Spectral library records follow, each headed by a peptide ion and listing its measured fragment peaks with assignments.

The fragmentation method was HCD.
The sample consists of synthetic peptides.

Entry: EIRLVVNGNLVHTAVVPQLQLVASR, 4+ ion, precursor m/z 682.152
110.071 <54.69> = imm H / 115.087 <27.39> / 120.081 <39.11> / 129.102 <28.08> / 136.076 <20.20> /
147.113 <12.24> / 159.092 <9.83> / 171.077 <9.54> / 175.119 <28.08> = y1 / 183.149 <11.28> /
185.128 <11.88> / 185.164 <10.66> / 198.123 <12.19> = internal-PQ-CO / 199.180 <16.20> / 211.143 <9.59> /
226.119 <63.28> = internal-PQ / 227.175 <17.03> / 242.149 <20.52> = internal-QL / 245.125 <14.84> = y2-NH3 / 262.151 <9.91> = y2 /
298.212 <15.67> / 316.161 <9.78> = y3-NH3 / 328.195 <12.25> = y6-H2O²⁺ / 333.189 <35.62> = y3 / 339.203 <17.24> = internal-PQL /
342.129 <13.87> / 409.220 <13.18> = internal-VHTA / 432.257 <66.11> = y4 / 456.246 <11.04> / 498.292 <16.85> /
506.301 <12.47> = y9²⁺ / 508.287 <9.39> / 545.341 <88.72> = y5 / 554.827 <9.79> = b10²⁺ / 656.377 <20.75> = y6-NH3 /
659.396 <11.49> / 672.892 <50.24> = b12²⁺ / 673.398 <100.00> = y6 / 679.468 <10.11> / 701.408 <19.96> /
709.414 <9.60> / 714.411 <40.82> = b13-H2O²⁺ / 723.416 <50.63> = b13²⁺ / 736.924 <18.04> / 746.423 <15.56> /
749.928 <65.87> = b14-H2O²⁺ / 758.934 <78.56> = b14²⁺ / 786.484 <64.84> = y7 / 794.467 <18.02> / 799.464 <16.77> = b15-H2O²⁺ /
800.456 <9.90> / 808.469 <77.39> = b15²⁺ / 848.988 <10.06> / 858.001 <37.21> = b16²⁺ / 874.455 <11.23> /
897.512 <12.21> = y8-NH3 / 914.540 <12.71> = y8 / 995.563 <14.39> = b9 / 1011.600 <15.33> = y9 / 1085.590 <14.79> /
1086.598 <20.23> / 1108.648 <16.16> = b10 / 1179.727 <14.43> = a11 / 1207.720 <44.21> = b11
Match probability: 0.99